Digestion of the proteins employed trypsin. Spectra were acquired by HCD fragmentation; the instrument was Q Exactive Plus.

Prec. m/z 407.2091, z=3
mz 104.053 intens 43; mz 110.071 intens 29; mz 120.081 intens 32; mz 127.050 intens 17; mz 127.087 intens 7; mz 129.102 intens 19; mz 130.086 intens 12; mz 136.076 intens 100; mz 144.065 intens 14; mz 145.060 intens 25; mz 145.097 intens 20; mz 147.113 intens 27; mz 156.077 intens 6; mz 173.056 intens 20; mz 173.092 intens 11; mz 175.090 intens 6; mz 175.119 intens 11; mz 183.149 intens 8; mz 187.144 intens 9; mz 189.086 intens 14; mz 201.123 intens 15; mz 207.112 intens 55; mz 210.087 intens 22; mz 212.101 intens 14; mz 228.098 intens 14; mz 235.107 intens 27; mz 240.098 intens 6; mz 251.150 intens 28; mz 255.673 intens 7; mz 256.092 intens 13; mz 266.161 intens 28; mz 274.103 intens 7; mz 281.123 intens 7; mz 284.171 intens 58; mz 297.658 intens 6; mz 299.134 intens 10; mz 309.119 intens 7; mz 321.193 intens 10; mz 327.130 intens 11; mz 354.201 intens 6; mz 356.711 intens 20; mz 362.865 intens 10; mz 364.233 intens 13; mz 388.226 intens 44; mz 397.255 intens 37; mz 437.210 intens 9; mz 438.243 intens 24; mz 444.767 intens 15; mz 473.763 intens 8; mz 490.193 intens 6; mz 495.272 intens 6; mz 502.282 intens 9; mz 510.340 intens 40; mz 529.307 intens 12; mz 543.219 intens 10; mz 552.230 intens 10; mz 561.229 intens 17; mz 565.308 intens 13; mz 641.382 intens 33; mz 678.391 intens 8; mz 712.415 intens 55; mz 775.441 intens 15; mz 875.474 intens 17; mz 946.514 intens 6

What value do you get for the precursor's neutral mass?
1218.605 Da = 3 × (m/z − 1.00728).

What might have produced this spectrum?
DGTAYAMLLHK - 99%

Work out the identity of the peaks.
136.076 (immonium Y), 284.171 (y2), 712.415 (y6), 207.112 (int. AY-CO), 104.053 (immonium M), 510.340 (y4), 397.255 (y3), 641.382 (y5), 110.071 (immonium H), 266.161 (y2-H2O), 251.150 (int. LH), 147.113 (y1), 235.107 (int. AY), 145.060 (a2), 438.243 (y7^2+), 145.097 (int. TA-CO), 173.056 (b2), 356.711 (y6^2+), 129.102 (y1-H2O), 561.229 (b6-H2O), 875.474 (y7), 364.233 (int. LLH), 256.092 (b3-H2O), 130.086 (y1-NH3), 173.092 (int. TA), 327.130 (b4-H2O), 321.193 (y5^2+), 473.763 (y8^2+), 255.673 (y4^2+), 274.103 (b3), 490.193 (b5-H2O), 495.272 (int. MLLH), 946.514 (y8)

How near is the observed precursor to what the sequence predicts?
We calculate m/z 407.2095, so the error is -1.0 ppm.

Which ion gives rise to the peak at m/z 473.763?
The annotation at m/z 473.763 is y8^2+, which stands for the last 8 residues (AYAMLLHK), charge 2+.

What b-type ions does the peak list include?
b2 and b3.

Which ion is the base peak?
Ion: immonium Y. m/z: 136.076. Corresponds to the immonium ion of tyrosine.